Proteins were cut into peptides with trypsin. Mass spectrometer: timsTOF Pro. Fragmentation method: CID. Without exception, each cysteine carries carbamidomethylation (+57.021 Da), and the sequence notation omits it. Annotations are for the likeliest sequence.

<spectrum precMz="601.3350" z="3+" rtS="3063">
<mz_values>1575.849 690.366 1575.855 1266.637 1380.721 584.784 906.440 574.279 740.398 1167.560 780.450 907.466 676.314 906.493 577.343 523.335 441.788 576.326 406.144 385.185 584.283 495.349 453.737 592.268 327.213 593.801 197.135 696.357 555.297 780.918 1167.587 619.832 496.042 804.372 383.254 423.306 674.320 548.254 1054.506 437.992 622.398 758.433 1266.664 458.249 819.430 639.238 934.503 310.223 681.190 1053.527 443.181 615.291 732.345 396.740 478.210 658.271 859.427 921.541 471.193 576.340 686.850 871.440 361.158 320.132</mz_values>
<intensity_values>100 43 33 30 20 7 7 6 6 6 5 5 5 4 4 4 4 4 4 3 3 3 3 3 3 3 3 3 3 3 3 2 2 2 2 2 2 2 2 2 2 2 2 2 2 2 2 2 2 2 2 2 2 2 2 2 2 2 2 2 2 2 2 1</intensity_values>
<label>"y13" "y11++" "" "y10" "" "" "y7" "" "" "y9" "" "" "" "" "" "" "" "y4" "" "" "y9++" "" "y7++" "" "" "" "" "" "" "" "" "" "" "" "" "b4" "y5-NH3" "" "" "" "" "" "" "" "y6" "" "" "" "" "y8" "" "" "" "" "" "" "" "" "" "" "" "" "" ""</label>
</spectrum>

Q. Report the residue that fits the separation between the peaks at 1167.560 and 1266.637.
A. A gap of 99.077 fits valine (V), residue mass 99.068.

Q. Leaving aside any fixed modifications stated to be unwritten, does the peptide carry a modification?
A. Nope.

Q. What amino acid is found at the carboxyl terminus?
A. Residue: arginine (R).

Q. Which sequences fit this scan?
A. ILPVIVNFSQDKSWR (99%)

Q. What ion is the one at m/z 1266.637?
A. That peak, m/z 1266.637, is y10: the last 10 residues (VNFSQDKSWR), charge 1+.

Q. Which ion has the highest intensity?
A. m/z 1575.849 is assigned as y13, that is, the last 13 residues (PVIVNFSQDKSWR), charge 1+.